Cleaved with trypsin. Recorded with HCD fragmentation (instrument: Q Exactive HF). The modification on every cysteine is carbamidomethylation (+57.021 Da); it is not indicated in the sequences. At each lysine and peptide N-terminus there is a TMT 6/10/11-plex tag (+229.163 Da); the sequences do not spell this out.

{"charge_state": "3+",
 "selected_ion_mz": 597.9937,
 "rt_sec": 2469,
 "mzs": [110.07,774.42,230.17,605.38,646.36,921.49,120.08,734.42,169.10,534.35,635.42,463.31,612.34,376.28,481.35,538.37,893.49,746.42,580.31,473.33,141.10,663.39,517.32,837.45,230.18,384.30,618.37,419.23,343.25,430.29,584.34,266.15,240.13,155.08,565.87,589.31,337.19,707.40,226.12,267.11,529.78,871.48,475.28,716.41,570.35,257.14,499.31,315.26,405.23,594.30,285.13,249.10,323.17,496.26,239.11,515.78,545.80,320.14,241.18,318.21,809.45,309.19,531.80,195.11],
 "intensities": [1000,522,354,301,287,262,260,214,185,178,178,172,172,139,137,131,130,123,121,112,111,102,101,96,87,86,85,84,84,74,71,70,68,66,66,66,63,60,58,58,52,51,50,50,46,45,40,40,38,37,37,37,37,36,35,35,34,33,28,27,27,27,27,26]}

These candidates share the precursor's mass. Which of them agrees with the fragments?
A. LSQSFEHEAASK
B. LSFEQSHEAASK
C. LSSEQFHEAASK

LSSEQFHEAASK, option C. Compare the matched b and y ions: 11 for A, 11 for B and 14 for C.

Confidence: near certain, 99%
Interpreted peaks: 110.07 imm(H) | 774.42 b5 | 230.17 tag ion | 605.38 y4 | 646.36 b4 | 921.49 b6 | 120.08 imm(F) | 734.42 y5 | 534.35 y3 | 463.31 y2 | 376.28 y1 | 893.49 a6 | 746.42 a5 | 517.32 b3 | 618.37 a4 | 343.25 b1 | 430.29 b2 | 267.11 HE internal | 529.78 b7++ | 871.48 y6 | 716.41 y5-H2O | 257.14 FH-CO internal | 499.31 b3-H2O | 315.26 a1 | 594.30 b8++ | 285.13 FH internal | 249.10 HE-H2O internal | 239.11 HE-CO internal